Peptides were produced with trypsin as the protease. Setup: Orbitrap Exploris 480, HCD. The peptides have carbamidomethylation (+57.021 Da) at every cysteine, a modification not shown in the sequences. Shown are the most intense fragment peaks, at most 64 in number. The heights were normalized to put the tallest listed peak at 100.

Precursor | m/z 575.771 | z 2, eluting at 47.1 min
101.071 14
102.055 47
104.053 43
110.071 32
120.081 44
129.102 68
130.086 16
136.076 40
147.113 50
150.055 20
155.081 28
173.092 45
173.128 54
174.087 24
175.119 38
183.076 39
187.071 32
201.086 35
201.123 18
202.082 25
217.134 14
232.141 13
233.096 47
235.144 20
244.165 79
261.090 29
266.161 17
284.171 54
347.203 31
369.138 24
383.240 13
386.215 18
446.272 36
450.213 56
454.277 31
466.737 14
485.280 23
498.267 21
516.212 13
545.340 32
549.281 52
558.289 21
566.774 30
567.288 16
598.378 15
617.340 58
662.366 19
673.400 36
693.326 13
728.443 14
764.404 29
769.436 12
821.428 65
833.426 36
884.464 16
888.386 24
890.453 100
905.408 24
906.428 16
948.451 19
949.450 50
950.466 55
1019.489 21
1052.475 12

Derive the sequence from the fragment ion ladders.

Precursor neutral mass is 1149.527 Da (m/z 575.771, charge state 2+).

y fragments, read from the C-terminus, starting with one water and one proton (19.018):
y1 175.119: +156.101 = R
y3 347.203: +172.084 = a gap consistent with A + T
y4 446.272: +99.069 = V
y5 545.340: +99.068 = V
y6 673.400: +128.060 = Q
y7 833.426: +160.026 = C(+57.02)
y8 890.453: +57.027 = G
y9 1019.489: +129.036 = E
Last y ion to whole peptide (MH+): 131.05 = M

So far the sequence reads MEGCQVV(172.084 Da)R, with masses in place of the unread parts.

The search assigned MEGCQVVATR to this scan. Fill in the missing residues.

AT accounts for the 172.084 gap (calc. 172.085).
Whole peptide: calculated 1149.527 Da, measured 1149.527.

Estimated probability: 0.99
Annotation: 101.071 (Imm-Q), 102.055 (Imm-E), 104.053 (Imm-M), 175.119 (y1), 233.096 (a2), 261.090 (b2), 347.203 (y3), 446.272 (y4), 545.340 (y5), 673.400 (y6), 833.426 (y7), 890.453 (y8), 1019.489 (y9)
Further peaks fit a co-eluting peptide: EAEGFYAVHK/2 at m/z 575.78, with 147.113 (y1), 201.086 (b2), 284.171 (y2), 383.240 (y3), 454.277 (y4), 617.340 (y5), 764.404 (y6), 821.428 (y7)